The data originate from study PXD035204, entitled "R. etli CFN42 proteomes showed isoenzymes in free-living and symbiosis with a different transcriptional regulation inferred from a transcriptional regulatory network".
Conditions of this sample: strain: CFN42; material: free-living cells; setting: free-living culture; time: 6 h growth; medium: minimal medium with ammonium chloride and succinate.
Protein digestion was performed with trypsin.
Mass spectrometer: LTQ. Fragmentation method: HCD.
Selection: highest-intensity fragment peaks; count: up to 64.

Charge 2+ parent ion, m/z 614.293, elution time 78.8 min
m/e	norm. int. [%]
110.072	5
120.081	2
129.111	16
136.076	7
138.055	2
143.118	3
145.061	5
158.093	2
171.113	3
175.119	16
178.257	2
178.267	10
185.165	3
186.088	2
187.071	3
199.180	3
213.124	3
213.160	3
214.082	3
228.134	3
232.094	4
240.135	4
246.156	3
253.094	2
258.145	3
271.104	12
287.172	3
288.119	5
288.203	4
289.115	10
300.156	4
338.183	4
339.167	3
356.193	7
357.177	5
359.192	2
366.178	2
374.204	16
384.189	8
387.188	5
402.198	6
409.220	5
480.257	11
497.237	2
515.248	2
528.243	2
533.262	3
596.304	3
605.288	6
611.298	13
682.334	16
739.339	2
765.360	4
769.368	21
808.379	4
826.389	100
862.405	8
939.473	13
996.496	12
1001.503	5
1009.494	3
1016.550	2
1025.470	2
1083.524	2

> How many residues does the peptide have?
It has 13 residues.

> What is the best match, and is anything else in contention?
SGSGLGSAMAAYR
How sure: firm

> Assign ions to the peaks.
175.12 → y1
338.18 → y2
409.22 → y3
480.26 → y4
611.30 → y5
682.33 → y6
769.37 → y7
826.39 → y8
939.47 → y9
996.50 → y10
1083.52 → y11
145.06 → b2
232.09 → b3
289.12 → b4
402.20 → b5
158.09 → y1-NH3
808.38 → y8-H2O
533.26 → y11-H2O++
214.08 → b3-H2O
271.10 → b4-H2O
384.19 → b5-H2O
528.24 → b7-H2O
374.20 → a5
605.29 → prec-H2O++
143.12 → int. GL-CO
171.11 → int. GL
228.13 → int. GLG
240.14 → int. SGL-H2O
258.15 → int. SGL
136.08 → imm(Y)